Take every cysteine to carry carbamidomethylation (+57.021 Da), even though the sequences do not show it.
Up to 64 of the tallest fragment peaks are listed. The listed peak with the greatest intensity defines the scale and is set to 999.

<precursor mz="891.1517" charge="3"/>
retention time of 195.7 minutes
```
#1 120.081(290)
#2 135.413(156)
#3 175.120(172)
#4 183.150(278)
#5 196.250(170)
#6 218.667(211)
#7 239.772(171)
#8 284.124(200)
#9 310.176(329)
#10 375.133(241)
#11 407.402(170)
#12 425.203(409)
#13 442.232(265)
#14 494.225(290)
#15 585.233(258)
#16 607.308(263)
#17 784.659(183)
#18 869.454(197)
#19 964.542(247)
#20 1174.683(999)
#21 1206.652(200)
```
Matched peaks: y1 (175.120), b3 (310.176), int. VDC (375.133), b4 (425.203), b5 (585.233), y8 (964.542), y10 (1174.683)
Likeliest peptide: (pyro)-QVVDCLLSGASAVTLPIELAYSIIR
Est. probability: 90%
Modifications: cyclisation to pyroglutamate on the N-terminus | Chemical formula: C120H199N29O37S | Calculated mass: 2670.4302 Da | Precursor mass error: +1.1 ppm | Intensity explained: 47% | Bonds covered: 6 of 24 | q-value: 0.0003 | Stretches of unproven order: Q1-V3, L6-L15, P16-I17, E18-I24

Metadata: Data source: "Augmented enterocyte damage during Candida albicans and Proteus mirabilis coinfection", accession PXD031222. The study's record names Candida albicans and Proteus mirabilis HI4320. Recorded for this sample: strain: HI4320; medium: KBM cell culture medium; treatment: none (unconditioned medium); time: 5 h. The proteins had been digested by trypsin. The instrument in this experiment was Q Exactive HF.